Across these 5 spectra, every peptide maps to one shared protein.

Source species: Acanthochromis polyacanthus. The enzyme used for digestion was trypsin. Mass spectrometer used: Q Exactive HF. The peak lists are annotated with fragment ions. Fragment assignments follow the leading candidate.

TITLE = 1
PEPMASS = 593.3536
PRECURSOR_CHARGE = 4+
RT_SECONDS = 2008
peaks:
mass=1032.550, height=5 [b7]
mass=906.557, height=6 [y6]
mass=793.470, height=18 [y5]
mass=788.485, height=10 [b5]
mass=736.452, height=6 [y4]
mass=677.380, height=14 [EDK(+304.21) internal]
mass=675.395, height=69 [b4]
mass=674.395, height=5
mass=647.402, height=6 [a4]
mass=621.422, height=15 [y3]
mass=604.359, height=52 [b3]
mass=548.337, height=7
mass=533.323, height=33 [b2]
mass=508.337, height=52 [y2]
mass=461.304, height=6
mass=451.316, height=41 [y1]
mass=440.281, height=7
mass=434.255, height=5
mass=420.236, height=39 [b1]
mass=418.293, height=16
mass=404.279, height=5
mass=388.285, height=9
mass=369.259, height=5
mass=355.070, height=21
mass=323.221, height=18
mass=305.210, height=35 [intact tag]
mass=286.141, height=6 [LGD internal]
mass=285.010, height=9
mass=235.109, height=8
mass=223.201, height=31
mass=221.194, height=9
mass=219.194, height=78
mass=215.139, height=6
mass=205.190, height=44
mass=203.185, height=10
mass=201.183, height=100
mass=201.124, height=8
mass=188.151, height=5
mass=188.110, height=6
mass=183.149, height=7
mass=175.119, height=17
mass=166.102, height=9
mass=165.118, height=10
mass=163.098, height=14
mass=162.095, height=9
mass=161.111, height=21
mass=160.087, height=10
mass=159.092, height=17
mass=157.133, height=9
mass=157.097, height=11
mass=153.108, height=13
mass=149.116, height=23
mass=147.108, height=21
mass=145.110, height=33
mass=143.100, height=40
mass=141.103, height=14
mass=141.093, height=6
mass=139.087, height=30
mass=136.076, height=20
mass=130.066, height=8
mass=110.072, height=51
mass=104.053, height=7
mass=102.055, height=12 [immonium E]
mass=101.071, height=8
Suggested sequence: (+304.21)-DLAAIEDK(+304.21)LGDLGK(+304.21)
Est. probability: 0.99

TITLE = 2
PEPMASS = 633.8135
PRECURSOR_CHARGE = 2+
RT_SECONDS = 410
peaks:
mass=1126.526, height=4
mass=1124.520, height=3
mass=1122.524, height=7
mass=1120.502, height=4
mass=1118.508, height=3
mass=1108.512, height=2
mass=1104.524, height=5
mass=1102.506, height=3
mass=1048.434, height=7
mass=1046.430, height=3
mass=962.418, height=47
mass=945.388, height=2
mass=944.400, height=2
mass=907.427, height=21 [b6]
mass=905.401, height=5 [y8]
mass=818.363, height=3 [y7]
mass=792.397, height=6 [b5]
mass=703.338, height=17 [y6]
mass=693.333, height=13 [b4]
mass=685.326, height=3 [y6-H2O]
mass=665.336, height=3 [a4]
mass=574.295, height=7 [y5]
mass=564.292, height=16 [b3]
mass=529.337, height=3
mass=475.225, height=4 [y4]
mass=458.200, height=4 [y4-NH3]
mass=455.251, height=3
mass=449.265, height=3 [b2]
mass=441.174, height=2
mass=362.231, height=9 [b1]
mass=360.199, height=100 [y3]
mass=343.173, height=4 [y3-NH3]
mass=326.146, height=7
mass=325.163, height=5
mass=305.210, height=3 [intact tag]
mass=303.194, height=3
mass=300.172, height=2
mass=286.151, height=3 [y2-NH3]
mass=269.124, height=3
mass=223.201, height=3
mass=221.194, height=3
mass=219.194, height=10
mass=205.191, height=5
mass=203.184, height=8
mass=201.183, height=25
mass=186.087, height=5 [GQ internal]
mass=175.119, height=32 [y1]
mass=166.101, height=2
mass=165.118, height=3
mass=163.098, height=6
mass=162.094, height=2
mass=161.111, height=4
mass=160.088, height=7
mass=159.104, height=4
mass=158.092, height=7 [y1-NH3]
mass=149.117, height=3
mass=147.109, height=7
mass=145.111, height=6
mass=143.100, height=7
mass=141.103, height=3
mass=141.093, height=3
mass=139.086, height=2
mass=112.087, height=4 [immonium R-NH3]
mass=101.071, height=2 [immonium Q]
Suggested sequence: (+304.21)-GSDEVDGQR
Est. probability: 0.99

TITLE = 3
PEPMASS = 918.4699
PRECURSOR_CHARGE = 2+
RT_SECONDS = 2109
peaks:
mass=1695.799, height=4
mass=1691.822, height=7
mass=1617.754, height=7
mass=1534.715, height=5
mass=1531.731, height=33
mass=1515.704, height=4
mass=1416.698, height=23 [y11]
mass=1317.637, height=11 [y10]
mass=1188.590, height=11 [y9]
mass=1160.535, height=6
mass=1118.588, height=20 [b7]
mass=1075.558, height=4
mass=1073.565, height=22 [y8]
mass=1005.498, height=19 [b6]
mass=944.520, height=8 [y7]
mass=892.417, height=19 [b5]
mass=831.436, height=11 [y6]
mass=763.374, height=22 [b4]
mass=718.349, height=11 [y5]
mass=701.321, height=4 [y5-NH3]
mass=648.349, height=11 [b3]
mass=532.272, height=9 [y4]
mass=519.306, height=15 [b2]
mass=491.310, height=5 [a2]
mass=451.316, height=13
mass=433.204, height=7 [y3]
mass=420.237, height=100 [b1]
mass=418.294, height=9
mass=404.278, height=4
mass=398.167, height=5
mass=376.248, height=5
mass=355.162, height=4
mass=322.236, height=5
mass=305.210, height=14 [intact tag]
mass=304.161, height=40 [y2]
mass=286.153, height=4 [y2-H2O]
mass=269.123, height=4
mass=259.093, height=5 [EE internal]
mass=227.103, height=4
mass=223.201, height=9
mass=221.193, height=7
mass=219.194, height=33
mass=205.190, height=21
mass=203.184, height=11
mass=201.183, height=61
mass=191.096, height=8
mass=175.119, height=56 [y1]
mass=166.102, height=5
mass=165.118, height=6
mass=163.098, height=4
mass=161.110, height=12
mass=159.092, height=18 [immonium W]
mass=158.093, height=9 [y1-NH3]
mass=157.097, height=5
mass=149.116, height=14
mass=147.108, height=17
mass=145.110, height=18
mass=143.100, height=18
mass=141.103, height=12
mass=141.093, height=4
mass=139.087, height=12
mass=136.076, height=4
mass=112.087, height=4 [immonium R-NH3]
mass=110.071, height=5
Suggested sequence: (+304.21)-DVEDEILWVEER
Est. probability: 0.99

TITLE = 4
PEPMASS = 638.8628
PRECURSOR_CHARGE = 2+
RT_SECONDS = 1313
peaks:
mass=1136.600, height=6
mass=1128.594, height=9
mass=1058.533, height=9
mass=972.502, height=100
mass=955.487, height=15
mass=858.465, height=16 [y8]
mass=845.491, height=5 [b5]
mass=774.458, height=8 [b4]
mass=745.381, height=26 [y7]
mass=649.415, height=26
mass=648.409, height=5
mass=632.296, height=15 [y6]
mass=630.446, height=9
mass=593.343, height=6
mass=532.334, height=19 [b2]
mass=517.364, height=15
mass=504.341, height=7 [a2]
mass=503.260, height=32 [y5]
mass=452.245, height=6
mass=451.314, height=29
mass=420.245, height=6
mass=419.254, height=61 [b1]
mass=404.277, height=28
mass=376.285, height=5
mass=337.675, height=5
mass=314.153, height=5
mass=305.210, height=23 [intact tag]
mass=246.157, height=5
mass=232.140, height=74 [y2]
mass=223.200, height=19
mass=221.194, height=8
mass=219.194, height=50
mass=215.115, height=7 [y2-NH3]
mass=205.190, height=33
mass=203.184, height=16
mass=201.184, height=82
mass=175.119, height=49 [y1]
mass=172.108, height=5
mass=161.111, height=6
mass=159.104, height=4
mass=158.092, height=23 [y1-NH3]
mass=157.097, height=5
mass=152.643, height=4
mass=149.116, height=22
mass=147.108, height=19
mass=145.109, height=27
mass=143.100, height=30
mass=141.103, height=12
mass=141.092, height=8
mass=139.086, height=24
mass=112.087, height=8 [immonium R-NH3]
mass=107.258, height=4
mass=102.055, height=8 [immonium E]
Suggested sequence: (+304.21)-NLLEAAEGR
Est. probability: 0.99

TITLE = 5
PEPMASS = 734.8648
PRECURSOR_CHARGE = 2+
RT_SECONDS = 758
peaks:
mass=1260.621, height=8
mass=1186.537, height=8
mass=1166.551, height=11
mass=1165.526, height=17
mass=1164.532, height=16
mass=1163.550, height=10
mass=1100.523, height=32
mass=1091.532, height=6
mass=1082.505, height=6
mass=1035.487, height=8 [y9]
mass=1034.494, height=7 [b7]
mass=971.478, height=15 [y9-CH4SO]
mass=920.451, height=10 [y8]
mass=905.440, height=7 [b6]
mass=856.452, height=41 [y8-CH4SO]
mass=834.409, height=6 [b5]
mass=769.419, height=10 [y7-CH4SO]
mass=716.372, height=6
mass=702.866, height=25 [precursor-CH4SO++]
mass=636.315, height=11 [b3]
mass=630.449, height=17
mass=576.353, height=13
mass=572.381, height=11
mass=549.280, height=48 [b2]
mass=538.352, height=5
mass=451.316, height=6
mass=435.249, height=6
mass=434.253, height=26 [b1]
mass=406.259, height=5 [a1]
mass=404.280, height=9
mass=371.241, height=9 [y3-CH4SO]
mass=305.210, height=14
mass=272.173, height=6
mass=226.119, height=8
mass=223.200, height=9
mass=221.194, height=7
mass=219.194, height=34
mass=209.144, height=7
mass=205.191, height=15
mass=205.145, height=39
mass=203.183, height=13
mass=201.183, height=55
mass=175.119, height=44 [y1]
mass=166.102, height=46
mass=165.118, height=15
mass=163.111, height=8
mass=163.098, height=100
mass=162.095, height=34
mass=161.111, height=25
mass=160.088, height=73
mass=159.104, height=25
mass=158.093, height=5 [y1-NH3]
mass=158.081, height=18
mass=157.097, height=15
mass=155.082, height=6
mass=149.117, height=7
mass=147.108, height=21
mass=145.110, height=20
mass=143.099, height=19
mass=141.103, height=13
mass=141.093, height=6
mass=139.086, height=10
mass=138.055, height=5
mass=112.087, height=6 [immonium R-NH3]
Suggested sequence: (+304.21)-EDSPTAEM(+15.99)IR
Est. probability: 0.99

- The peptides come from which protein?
  Spectrin beta chain (A0A3Q1EEU2).